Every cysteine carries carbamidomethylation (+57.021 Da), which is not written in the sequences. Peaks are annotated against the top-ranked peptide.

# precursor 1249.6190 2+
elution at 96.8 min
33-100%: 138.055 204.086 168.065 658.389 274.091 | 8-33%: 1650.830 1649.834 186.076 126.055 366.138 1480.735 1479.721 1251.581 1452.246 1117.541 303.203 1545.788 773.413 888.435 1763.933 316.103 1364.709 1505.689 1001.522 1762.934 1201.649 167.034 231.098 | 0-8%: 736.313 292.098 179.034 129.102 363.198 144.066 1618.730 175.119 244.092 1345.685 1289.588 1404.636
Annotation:
658.39,y6
1650.83,y15 iso1
1649.83,y15
1480.74,y13 iso1
1479.72,y13
773.41,y7
888.44,y8
1763.93,y16 iso1
1364.71,y12
1001.52,y9
1762.93,y16
1201.65,y11
231.10,b2
736.31,b6
363.20,y3
175.12,y1
Top hit: TEVDQYIGIDYSLIDDPVVTSR
P(correct): 99%
Share of listed intensity explained: 33%
Bond coverage: 12 of 21
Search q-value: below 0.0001
Protein match: Phospholipid transfer protein (pltp, A0A8P4GRQ5)
Residues: 217-238
Protein's organism: Dicentrarchus labrax
Neutral mass: 2497.223 Da
Order not fixed by the main ion series: T1-E2, V3-Y6, G8-I9, S12-L13, P17-V19, T20-S21

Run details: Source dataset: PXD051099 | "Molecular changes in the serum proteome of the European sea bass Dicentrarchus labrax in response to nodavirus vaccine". The specimen is from Dicentrarchus labrax. Recorded for this sample: material: blood serum. The digesting enzyme was trypsin. Acquisition was done on Orbitrap Exploris 480.